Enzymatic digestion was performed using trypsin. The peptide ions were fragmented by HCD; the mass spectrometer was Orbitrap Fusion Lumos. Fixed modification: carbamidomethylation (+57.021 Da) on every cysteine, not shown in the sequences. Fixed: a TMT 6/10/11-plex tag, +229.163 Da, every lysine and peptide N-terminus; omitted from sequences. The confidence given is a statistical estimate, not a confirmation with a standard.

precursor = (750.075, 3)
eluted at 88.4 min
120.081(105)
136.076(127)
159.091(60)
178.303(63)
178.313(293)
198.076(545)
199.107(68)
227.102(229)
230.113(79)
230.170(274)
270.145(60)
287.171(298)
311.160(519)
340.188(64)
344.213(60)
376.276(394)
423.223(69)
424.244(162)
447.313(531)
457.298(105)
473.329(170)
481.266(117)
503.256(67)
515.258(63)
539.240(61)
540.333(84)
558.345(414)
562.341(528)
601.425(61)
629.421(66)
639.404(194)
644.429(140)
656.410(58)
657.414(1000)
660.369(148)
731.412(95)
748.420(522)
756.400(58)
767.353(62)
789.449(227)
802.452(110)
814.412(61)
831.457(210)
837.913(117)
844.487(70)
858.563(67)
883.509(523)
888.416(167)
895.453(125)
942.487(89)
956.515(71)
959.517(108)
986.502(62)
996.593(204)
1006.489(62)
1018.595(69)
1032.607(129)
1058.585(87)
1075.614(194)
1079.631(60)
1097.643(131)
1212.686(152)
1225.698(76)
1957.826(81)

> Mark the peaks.
y1 +K 376.276
y2 +A 447.313
y3 +D 562.341
y4 +W 748.420
y5 +M[+15.9949] 895.453
b1 +N 344.213
b2 +L 457.298
b3 +T 558.345
b4 +V 657.414
b6 +PE 883.509
b7 +L 996.593
b8 +T 1097.643
b9 +Q 1225.698
y5-CH4SO 831.457
y6-CH4SO 959.517
y6-NH3 1006.489
y6-H2O++ 503.256
b3-H2O 540.333
b4-H2O 639.404
b8-H2O 1079.631
a4 629.421
PE-CO internal 199.107
PE internal 227.102
TQ internal 230.113
PEL internal 340.188
Imm-W 159.091
cleaved tag 230.170

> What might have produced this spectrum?
  NLTVPELTQQM[+15.9949]WDAK [99%]

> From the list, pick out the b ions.
b1, b2, b3, b4, b6, b7, b8 and b9.

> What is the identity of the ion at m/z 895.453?
m/z 895.453 is y5: the last 5 residues (MWDAK), charge 1+.

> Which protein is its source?
Tubulin beta-7 chain (TUBB7, P29515), residues 283 to 297.

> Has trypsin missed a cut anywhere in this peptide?
Zero missed sites.